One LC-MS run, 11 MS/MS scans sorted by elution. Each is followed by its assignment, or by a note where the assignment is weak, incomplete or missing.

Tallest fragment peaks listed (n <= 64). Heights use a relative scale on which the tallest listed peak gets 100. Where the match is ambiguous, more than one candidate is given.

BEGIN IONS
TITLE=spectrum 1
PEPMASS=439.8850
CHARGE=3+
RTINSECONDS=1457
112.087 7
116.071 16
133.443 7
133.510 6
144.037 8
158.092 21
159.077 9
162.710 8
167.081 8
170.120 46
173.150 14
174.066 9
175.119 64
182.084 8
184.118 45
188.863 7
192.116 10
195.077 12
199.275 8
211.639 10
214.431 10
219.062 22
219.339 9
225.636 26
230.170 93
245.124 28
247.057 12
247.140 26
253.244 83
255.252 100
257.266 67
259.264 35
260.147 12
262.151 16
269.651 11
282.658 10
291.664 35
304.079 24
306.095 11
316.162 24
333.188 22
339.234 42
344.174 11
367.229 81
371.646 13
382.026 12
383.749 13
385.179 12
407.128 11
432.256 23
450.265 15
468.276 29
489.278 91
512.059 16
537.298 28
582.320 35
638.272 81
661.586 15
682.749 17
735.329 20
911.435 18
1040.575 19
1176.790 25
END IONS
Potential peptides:
  [+229.1629]-HTNPC[+45.9877]GVASR picked at isotope +1	0.90
Assignments:
- 175.119: y1 +R
- 262.151: y2 +S
- 333.188: y3 +A
- 432.256: y4 +V
- 489.278: y5 +G
- 638.272: y6 +C[+45.9877]
- 735.329: y7 +P
- 367.229: b1 +[+229.1629]-H
- 184.118: b1 2+
- 468.276: b2 +T
- 582.320: b3 +N
- 291.664: b3 2+
- 158.092: y1-NH3
- 245.124: y2-NH3
- 316.162: y3-NH3
- 450.265: b2-H2O
- 225.636: b2-H2O 2+
- 282.658: b3-H2O 2+
- 339.234: a1
- 159.077: int AS
- 219.062: int PC[+45.9877]-CO
- 247.057: int PC[+45.9877]
- 304.079: int PC[+45.9877]G
- 306.095: int C[+45.9877]GV
- 112.087: immonium R-NH3
- 230.170: intact tag

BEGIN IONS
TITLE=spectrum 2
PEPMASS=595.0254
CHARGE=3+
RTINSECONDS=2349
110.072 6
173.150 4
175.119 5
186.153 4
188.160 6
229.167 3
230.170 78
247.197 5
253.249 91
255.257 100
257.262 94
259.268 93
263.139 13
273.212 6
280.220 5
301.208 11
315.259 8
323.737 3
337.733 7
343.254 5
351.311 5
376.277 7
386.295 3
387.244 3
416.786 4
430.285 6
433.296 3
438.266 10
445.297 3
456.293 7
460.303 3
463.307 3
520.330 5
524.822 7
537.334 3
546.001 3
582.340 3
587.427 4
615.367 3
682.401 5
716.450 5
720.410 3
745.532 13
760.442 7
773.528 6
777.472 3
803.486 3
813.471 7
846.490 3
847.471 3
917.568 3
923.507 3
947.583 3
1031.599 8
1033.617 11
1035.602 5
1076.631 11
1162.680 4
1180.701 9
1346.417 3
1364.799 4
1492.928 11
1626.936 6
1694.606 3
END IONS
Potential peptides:
  [TMT6plex]-K[TMT6plex]SVSSESK[TMT6plex]PF	0.90
Assignments:
- 263.139: y2 +PF
- 923.507: y6
- 587.427: b1 +[TMT6plex]-K[TMT6plex]
- 337.733: b2 2+ +S
- 773.528: b3 +V
- 947.583: b5 +SS
- 1076.631: b6 +E
- 582.340: b7 2+ +S
- 745.532: a3
- 230.170: intact tag

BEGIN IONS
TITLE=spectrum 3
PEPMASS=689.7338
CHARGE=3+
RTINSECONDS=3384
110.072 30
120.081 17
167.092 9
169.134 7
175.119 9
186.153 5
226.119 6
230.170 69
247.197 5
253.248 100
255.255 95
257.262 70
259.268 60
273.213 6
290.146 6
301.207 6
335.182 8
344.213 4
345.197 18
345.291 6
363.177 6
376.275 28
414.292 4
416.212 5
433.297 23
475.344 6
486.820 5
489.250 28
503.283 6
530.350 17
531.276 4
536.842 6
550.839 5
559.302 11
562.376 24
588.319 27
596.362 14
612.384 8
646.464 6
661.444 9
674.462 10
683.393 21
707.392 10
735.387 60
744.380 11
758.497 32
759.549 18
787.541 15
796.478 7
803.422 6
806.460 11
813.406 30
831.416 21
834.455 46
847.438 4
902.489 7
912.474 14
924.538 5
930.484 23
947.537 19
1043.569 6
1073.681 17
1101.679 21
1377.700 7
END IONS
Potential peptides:
  [TMT6plex]-NSQQGSVLVGAISYGK[TMT6plex] picked at isotope +1	0.90
Assignments:
- 376.275: y1 +K[TMT6plex]
- 433.297: y2 +G
- 596.362: y3 +Y
- 683.393: y4 +S
- 796.478: y5 +I
- 924.538: y7 +GA
- 344.213: b1 +[TMT6plex]-N
- 559.302: b3 +SQ
- 744.380: b5 +QG
- 831.416: b6 +S
- 930.484: b7 +V
- 1043.569: b8 +L
- 813.406: b6-H2O
- 912.474: b7-H2O
- 803.422: a6
- 902.489: a7
- 230.170: intact tag

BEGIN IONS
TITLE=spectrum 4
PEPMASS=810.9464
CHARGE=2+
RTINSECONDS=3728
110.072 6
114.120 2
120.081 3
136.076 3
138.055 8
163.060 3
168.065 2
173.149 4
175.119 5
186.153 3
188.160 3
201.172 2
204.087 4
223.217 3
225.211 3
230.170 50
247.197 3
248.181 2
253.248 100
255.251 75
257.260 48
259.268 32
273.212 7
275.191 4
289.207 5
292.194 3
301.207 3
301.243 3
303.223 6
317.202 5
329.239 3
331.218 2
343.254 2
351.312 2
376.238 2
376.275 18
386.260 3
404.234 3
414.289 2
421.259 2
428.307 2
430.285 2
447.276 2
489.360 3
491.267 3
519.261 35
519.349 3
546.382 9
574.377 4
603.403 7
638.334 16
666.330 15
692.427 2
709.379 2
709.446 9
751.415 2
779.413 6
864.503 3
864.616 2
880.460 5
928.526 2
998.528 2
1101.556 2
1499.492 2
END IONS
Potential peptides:
  [TMT6plex]-SSDFLMYGIK[TMT6plex] picked at isotope +2	0.90
Assignments:
- 376.275: y1 +K[TMT6plex]
- 489.360: y2 +I
- 546.382: y3 +G
- 709.446: y4 +Y
- 317.202: b1 +[TMT6plex]-S
- 404.234: b2 +S
- 519.261: b3 +D
- 666.330: b4 +F
- 779.413: b5 +L
- 289.207: a1
- 376.238: a2
- 491.267: a3
- 638.334: a4
- 751.415: a5
- 120.081: immonium F
- 136.076: immonium Y
- 230.170: intact tag

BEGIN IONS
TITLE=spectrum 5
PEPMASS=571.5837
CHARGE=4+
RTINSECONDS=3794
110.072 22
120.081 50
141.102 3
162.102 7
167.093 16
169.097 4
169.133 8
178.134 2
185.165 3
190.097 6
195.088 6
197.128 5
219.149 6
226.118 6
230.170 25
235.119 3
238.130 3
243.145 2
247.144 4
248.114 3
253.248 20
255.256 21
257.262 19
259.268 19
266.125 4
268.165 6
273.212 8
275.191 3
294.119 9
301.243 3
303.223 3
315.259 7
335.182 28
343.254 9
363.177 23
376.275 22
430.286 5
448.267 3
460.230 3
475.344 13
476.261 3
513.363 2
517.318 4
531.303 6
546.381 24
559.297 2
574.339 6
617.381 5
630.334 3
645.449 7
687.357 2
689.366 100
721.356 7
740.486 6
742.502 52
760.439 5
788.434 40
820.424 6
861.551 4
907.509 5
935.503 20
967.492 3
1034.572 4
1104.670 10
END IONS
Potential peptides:
  [TMT6plex]-LSSGDVFVIPAGH[Oxidation]PVSVK[TMT6plex]	0.35
  [TMT6plex]-LSSGDVFVIP[Oxidation]AGHPVSVK[TMT6plex]	0.30
  [TMT6plex]-LSSGDVFVIPAGHP[Oxidation]VSVK[TMT6plex]	0.05
These differ only in where the modification sits.
Assignments for the first candidate:
- 376.275: y1 +K[TMT6plex]
- 475.344: y2 +V
- 343.254: b1 +[TMT6plex]-L
- 430.286: b2 +S
- 517.318: b3 +S
- 574.339: b4 +G
- 689.366: b5 +D
- 788.434: b6 +V
- 935.503: b7 +F
- 1034.572: b8 +V
- 740.486: y5-H2O
- 315.259: a1
- 760.439: a6
- 907.509: a7
- 141.102: int PA-CO
- 169.097: int PA
- 169.133: int PV-CO
- 197.128: int PV
- 219.149: int VF-CO
- 226.118: int PAG
- 247.144: int VF
- 110.072: immonium H
- 120.081: immonium F
- 230.170: intact tag

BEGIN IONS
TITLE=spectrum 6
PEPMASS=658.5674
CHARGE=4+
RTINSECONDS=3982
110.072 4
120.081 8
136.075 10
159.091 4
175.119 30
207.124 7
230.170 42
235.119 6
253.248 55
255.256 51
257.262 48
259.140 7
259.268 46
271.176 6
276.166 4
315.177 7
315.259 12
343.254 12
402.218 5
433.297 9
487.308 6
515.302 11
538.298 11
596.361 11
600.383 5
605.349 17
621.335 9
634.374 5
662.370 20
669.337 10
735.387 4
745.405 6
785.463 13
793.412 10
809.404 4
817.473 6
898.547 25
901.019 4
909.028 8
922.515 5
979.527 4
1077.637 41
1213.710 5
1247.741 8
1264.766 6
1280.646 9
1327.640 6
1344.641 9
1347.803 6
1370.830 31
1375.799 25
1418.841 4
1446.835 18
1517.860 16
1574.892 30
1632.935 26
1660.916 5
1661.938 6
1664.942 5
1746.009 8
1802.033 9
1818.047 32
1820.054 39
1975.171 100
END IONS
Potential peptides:
  [TMT6plex]-DGIFMPHWNM[Oxidation]NANSVMYVTR picked at isotope +3	0.60
  [TMT6plex]-DGIFM[Oxidation]PHWNMNANSVMYVTR picked at isotope +3	0.15
  [TMT6plex]-DGIFMPHWNMNANSVM[Oxidation]YVTR picked at isotope +3	0.05
These differ only in where the modification sits.
Assignments for the first candidate:
- 175.119: y1 +R
- 276.166: y2 +T
- 538.298: y4 +YV
- 669.337: y5 +M
- 402.218: b2 +[TMT6plex]-DG
- 515.302: b3 +I
- 662.370: b4 +F
- 793.412: b5 +M
- 1327.640: b9
- 259.140: y2-NH3
- 487.308: a3
- 634.374: a4
- 110.072: immonium H
- 120.081: immonium F
- 136.075: immonium Y
- 159.091: immonium W
- 230.170: intact tag

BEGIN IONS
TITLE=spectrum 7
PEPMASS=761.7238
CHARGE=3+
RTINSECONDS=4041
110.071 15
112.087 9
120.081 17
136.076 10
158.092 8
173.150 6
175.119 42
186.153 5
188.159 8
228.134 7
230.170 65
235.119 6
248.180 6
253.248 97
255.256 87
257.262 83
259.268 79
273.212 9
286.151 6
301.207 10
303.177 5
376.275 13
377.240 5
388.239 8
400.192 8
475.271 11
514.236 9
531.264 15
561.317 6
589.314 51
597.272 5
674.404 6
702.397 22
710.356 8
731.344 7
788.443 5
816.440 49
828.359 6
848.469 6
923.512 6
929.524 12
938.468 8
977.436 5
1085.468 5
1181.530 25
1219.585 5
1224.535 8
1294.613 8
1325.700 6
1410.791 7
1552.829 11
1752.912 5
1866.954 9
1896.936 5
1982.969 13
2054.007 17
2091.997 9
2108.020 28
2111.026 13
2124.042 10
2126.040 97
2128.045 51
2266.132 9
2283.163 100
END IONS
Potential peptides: no confident match

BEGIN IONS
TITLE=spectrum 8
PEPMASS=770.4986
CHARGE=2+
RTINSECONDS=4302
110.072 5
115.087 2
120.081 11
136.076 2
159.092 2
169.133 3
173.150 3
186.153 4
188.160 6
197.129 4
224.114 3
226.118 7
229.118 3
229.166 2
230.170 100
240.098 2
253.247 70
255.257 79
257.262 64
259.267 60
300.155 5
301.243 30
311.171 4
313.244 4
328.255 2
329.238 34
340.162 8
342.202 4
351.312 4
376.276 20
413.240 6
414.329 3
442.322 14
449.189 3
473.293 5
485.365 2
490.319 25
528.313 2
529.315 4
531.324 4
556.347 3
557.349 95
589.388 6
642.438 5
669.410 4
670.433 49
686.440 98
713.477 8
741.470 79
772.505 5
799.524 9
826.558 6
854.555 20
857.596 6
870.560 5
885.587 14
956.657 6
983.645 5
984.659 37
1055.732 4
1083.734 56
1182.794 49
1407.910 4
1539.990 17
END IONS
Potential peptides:
  [TMT6plex]-VLDLAIPVNK[TMT6plex]	0.99
Assignments:
- 376.276: y1 +K[TMT6plex]
- 490.319: y2 +N
- 589.388: y3 +V
- 686.440: y4 +P
- 799.524: y5 +I
- 870.560: y6 +A
- 983.645: y7 +L
- 329.238: b1 +[TMT6plex]-V
- 442.322: b2 +L
- 557.349: b3 +D
- 670.433: b4 +L
- 741.470: b5 +A
- 854.555: b6 +I
- 473.293: y2-NH3
- 669.410: y4-NH3
- 301.243: a1
- 414.329: a2
- 642.438: a4
- 713.477: a5
- 826.558: a6
- 1539.990: precursor
- 169.133: int PV-CO
- 197.129: int PV
- 229.118: int LD
- 300.155: int DLA
- 311.171: int PVN
- 342.202: int LDL
- 413.240: int LDLA
- 230.170: intact tag

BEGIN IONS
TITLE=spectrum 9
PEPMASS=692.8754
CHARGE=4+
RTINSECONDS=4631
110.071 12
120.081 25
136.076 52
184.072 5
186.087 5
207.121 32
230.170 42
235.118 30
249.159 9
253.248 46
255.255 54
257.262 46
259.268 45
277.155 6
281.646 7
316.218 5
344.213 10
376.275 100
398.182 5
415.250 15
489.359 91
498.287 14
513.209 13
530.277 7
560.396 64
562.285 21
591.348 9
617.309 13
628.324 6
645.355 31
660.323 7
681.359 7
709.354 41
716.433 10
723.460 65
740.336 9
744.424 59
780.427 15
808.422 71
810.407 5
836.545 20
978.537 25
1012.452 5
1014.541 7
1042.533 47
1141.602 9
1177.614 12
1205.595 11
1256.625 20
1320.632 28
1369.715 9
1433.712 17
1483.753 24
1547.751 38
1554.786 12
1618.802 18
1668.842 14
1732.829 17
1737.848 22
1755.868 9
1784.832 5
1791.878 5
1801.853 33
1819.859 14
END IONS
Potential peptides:
  [TMT6plex]-NAM[Oxidation]FVPHYN[Deamidated]LNANSIIYALK[TMT6plex]	0.55
  [TMT6plex]-NAM[Oxidation]FVPHYNLN[Deamidated]ANSIIYALK[TMT6plex]	0.30
  [TMT6plex]-NAM[Oxidation]FVPHYNLNAN[Deamidated]SIIYALK[TMT6plex]	0.05
These differ only in where the modification sits.
Assignments for the first candidate:
- 376.275: y1 +K[TMT6plex]
- 489.359: y2 +L
- 560.396: y3 +A
- 723.460: y4 +Y
- 836.545: y5 +I
- 1177.614: y18 2+
- 344.213: b1 +[TMT6plex]-N
- 415.250: b2 +A
- 562.285: b3 +M[Oxidation]
- 709.354: b4 +F
- 808.422: b5 +V
- 1042.533: b7 +PH
- 1205.595: b8 +Y
- 1320.632: b9 +N[Deamidated]
- 1433.712: b10 +L
- 1547.751: b11 +N
- 1732.829: b13 +AN
- 1819.859: b14 +S
- 498.287: b3-CH4SO
- 645.355: b4-CH4SO
- 744.424: b5-CH4SO
- 978.537: b7-CH4SO
- 1141.602: b8-CH4SO
- 1256.625: b9-CH4SO
- 1369.715: b10-CH4SO
- 1483.753: b11-CH4SO
- 1554.786: b12-CH4SO
- 1668.842: b13-CH4SO
- 1755.868: b14-CH4SO
- 1801.853: b14-H2O
- 316.218: a1
- 681.359: a4
- 780.427: a5
- 1014.541: a7
- 1791.878: a14
- 186.087: int NA
- 235.118: int PH
- 249.159: int IY-CO
- 277.155: int IY
- 398.182: int PHY
- 513.209: int PHYN[Deamidated]
- 740.336: int PHYN[Deamidated]LN
- 110.071: immonium H
- 120.081: immonium F
- 136.076: immonium Y
- 230.170: intact tag

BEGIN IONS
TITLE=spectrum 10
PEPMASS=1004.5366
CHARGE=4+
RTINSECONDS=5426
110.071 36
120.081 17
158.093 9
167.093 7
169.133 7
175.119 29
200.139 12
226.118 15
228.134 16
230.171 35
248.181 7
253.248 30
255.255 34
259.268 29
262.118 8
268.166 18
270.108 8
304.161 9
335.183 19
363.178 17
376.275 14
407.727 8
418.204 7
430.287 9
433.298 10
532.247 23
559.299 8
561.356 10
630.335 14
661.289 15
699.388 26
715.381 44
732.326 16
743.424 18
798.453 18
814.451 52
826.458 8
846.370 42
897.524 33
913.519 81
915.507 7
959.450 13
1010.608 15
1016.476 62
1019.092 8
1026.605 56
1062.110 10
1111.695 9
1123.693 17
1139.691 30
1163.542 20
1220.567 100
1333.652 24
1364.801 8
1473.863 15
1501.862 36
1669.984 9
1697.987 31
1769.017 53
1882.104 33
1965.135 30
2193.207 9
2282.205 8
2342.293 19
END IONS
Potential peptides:
  [TMT6plex]-LSP[Oxidation]GDVVIIPAGHPVAITASSNLNLLGFGINAENNER	0.70
Assignments:
- 175.119: y1 +R
- 304.161: y2 +E
- 418.204: y3 +N
- 532.247: y4 +N
- 661.289: y5 +E
- 732.326: y6 +A
- 846.370: y7 +N
- 959.450: y8 +I
- 1016.476: y9 +G
- 1163.542: y10 +F
- 1220.567: y11 +G
- 1333.652: y12 +L
- 430.287: b2 +[TMT6plex]-LS
- 715.381: b5 +P[Oxidation]GD
- 814.451: b6 +V
- 913.519: b7 +V
- 1026.605: b8 +I
- 1139.691: b9 +I
- 1364.801: b12 +PAG
- 1501.862: b13 +H
- 1697.987: b15 +PV
- 1769.017: b16 +A
- 1882.104: b17 +I
- 2342.293: b22
- 158.093: y1-NH3
- 1965.135: b18-H2O
- 1062.110: b20-H2O 2+
- 1111.695: a9
- 1473.863: a13
- 1669.984: a15
- 200.139: int NL-CO
- 226.118: int PAG
- 228.134: int NL
- 262.118: int GFG
- 268.166: int PVA
- 363.178: int PAGH
- 559.299: int PAGHPV
- 110.071: immonium H
- 120.081: immonium F
- 230.171: intact tag

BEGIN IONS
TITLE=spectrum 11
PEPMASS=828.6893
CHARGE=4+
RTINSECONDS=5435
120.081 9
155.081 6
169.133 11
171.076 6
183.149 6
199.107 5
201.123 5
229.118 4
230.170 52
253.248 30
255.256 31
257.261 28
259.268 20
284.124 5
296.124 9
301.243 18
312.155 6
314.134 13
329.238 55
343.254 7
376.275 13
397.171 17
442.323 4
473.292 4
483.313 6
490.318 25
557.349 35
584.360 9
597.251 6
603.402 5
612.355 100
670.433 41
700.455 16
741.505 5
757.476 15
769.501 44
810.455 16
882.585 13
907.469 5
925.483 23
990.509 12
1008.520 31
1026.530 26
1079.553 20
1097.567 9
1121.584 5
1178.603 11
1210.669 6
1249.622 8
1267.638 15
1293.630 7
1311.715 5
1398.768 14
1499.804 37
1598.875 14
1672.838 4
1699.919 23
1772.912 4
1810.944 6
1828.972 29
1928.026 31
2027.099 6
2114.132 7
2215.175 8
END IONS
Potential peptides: unidentified

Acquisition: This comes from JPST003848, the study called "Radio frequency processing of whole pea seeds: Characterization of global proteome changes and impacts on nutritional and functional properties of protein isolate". The sample originates from Lathyrus oleraceus subsp. oleraceus. The sample: material: seed protein isolate. Digested with trypsin. Data acquired on Q Exactive.